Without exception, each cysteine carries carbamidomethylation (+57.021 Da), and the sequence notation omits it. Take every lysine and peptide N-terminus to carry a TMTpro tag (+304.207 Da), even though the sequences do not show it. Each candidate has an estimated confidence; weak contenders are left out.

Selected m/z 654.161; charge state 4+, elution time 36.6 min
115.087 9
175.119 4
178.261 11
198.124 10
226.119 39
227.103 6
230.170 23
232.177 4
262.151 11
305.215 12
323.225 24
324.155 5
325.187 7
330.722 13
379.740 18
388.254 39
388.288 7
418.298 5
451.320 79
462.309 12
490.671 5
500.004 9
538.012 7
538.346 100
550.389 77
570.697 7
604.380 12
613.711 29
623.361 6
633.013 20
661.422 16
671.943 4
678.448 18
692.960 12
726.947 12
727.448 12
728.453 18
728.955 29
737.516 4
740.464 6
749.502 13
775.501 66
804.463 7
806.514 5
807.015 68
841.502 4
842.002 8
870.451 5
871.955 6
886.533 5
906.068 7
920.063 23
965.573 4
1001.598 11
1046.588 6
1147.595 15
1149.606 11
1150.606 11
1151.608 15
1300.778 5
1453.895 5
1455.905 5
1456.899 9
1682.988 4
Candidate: KKGSALDPEPQVK
Confidence: high
PTMs: only the fixed ones
Chemical formula: C93[13C]28H205N21[15N]8O32
Monoisotopic mass: 2612.6008 Da
Intensity explained: 65%
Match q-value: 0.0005
Protein match: Heterochromatin protein 1-binding protein 3 (Hp1bp3, Q3TEA8)
Location: 246-258
Protein's organism: Mus musculus
Peaks accounted for: [(451.32, "y1"), (550.39, "y2"), (678.45, "y3"), (775.50, "y4"), (388.25, "y4²⁺"), (1001.60, "y6"), (737.52, "b1"), (692.96, "b5²⁺"), (462.31, "b5³⁺"), (749.50, "b6²⁺"), (500.00, "b6³⁺"), (807.02, "b7²⁺"), (538.35, "b7³⁺"), (570.70, "b8³⁺"), (920.06, "b9²⁺"), (613.71, "b9³⁺"), (661.42, "y3-NH3"), (379.74, "y4-NH3²⁺"), (886.53, "y5-H2O"), (198.12, "internal PQ-CO"), (226.12, "internal PQ"), (227.10, "internal PE"), (324.16, "internal PEP"), (325.19, "internal PQV"), (305.22, "tag ion")]

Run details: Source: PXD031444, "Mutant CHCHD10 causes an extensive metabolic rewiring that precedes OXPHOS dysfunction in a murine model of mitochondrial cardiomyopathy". Sample origin: Mus musculus. The sample: material: heart. The protease here was trypsin. Acquired on Orbitrap Fusion Lumos with HCD.